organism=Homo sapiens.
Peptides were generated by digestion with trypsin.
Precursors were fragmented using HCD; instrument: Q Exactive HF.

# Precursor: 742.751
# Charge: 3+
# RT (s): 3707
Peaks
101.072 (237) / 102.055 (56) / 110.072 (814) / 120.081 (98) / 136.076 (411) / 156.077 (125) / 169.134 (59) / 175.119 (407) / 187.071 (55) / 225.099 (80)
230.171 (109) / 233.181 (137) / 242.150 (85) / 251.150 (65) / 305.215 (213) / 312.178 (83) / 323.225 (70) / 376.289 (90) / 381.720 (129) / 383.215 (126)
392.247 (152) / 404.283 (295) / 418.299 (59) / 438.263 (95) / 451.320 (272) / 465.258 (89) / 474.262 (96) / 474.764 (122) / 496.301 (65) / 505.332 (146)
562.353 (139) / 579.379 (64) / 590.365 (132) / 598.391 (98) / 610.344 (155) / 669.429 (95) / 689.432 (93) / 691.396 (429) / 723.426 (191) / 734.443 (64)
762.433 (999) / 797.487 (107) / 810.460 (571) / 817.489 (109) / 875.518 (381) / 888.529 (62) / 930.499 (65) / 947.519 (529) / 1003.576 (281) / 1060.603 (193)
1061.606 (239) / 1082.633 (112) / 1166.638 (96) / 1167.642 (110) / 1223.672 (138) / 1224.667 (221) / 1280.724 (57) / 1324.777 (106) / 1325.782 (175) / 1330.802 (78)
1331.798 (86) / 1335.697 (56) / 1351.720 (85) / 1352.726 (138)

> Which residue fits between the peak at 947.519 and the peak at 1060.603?
A residue mass of 113.084, that of leucine or isoleucine (L/I), matches the observed gap of 113.084.

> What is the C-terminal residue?
Residue: arginine (R).

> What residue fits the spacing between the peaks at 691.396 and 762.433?
Peak-to-peak difference 71.037; matches alanine (A), residue mass 71.037.

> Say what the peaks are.
y1 +R (175.119); y2 +H (312.178); y3 +A (383.215); y4 +I (496.301); y5 +N (610.344); y6 +I (723.426); y7 +S (810.460); y8 +H (947.519); y8²⁺ (474.262); y9 +L (1060.603); y10 +Y (1223.672); y11 +Q (1351.720); b1 +[TMTpro]-S (392.247); b2 +I (505.332); b3 +G (562.353); b4 +E (691.396); b5 +A (762.433); b6 +I (875.518); b7 +Q (1003.576); b8 +Y (1166.638); y8-NH3 (930.499); y8-H2O²⁺ (465.258); a5 (734.443); int GE (187.071); int HS (225.099); int IQ (242.150); int LH (251.150); imm Q (101.072); imm E (102.055); imm H (110.072); imm Y (136.076); tag ion (305.215); y9 13C (1061.606); b8 13C (1167.642); y11 13C (1352.726)

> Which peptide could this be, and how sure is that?
[TMTpro]-SIGEAIQYLHSINIAHR
Confidence: 0.99

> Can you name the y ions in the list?
y1, y2, y3, y4, y5, y6, y7, y8, y9, y10 and y11.

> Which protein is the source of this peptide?
MAP kinase-activated protein kinase 2 (MAPKAPK2, P49137), residues 169 to 185.

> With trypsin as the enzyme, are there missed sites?
Missed sites: 0.